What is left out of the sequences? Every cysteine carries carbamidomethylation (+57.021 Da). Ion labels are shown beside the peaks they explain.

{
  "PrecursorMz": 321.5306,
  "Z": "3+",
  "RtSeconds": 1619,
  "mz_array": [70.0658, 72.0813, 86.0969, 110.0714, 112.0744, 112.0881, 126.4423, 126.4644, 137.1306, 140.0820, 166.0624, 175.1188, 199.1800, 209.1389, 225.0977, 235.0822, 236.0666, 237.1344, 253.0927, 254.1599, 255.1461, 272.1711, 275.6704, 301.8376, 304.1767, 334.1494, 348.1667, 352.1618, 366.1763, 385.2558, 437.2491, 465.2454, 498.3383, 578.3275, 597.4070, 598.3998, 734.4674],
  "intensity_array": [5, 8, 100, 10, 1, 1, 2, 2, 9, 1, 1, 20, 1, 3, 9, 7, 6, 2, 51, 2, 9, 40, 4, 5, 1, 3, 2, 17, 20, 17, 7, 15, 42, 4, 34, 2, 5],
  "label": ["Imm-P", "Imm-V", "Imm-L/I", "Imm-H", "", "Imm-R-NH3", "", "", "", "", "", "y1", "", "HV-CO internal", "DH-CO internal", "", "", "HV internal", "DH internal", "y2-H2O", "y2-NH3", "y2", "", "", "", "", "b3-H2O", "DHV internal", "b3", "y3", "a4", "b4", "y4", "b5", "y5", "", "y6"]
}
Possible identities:
1. IDHVILPR [0.99]
Chemical formula: C44H75N13O11; Calculated monoisotopic mass: 961.5709 Da; Explained intensity: 90%; Bond coverage: 6 of 7; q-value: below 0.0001; Species: Sordaria macrospora; Stretches of unproven order: I1-D2

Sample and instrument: The origin of the sample is Sordaria macrospora. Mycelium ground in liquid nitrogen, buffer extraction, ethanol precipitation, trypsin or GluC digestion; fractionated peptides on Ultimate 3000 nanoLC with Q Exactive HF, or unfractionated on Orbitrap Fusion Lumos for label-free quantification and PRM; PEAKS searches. The sample: strain: R19027 (wild type); genotype: wild type; genome: PRJNA391581; material: mycelium; time: 7 days; medium: BMM liquid medium; method: trypsin digestion, pH 8. Protease: trypsin.